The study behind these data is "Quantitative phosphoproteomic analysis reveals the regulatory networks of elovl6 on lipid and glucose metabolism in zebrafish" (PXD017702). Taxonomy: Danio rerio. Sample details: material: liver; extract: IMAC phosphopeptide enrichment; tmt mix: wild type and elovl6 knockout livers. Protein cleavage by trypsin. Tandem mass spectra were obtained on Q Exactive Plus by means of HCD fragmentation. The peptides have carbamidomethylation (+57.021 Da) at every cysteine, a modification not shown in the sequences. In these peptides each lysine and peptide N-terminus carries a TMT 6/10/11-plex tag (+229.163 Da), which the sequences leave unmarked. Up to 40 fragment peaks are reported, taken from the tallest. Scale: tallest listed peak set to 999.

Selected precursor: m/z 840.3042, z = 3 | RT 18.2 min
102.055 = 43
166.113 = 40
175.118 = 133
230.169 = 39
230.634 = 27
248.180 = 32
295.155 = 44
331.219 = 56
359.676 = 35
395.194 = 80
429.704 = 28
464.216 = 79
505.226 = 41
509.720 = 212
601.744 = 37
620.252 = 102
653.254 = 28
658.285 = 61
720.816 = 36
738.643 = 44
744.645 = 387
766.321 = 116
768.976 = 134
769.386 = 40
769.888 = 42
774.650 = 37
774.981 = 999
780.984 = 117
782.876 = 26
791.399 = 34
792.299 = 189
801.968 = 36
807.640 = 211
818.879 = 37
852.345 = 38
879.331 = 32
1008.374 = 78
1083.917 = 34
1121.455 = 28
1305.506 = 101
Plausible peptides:
1. CDDGDSELS[+79.9663]DCS[+79.9663]AEEERR (99%)
Mods: phosphorylation on S9 and phosphorylation on S12 | Monoisotopic mass: 2517.8865 Da | Mass error: +1.7 ppm | Cleavages seen: 12 of 17 | Source protein: Serine/threonine-protein phosphatase 4 regulatory subunit 1 (ppp4r1, Q7ZUL5) | Protein's organism: Danio rerio | Order not fixed by the main ion series: C1-D2, G4-D5, S9-S12
Peak labels:
m/z 175.12: y1 +R
m/z 331.22: y2 +R
m/z 166.11: y2^2
m/z 230.63: y3^2 +E
m/z 295.16: y4^2 +E
m/z 359.68: y5^2 +E
m/z 395.19: y6^2 +A
m/z 505.23: b2 +CD
m/z 620.25: b3 +D
m/z 792.30: b5 +GD
m/z 879.33: b6 +S
m/z 1008.37: b7 +E
m/z 1121.46: b8 +L
m/z 429.70: y7-H3PO4^2
m/z 509.72: y8-H3PO4^2
m/z 1305.51: b10-H3PO4
m/z 807.64: parent-H3PO4^3
m/z 102.06: imm. E
m/z 230.17: tag ion